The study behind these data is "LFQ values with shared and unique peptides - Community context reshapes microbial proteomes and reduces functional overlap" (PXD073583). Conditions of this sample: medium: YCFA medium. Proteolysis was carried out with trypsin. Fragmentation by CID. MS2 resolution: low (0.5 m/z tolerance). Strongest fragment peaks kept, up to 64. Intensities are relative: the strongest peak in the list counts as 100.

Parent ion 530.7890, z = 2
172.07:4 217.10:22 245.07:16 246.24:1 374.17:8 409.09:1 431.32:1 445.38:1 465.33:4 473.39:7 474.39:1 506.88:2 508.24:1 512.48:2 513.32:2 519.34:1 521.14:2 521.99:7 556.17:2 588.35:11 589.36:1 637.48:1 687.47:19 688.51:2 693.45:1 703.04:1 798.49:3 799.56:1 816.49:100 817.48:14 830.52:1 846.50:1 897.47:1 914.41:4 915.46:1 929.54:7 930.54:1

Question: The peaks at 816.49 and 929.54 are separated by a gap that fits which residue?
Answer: The residue mass of leucine or isoleucine (L/I) is 113.08, which matches the gap of 113.05.

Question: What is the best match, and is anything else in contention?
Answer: MIEVDNIVK
Conf.: 0.99

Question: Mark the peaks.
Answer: y_7 at 816.49, a_2 at 217.10, y_6 at 687.47, b_2 at 245.07, y_7 13C at 817.48, y_5 at 588.35, b_3 at 374.17, y_8 at 929.54, prec-H2O++ at 521.99, b_8 at 914.41, y_8++ at 465.33, y_6 13C at 688.51, y_5 13C at 589.36, y_8 13C at 930.54, b_8 13C at 915.46

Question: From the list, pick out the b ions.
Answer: b2, b3 and b8.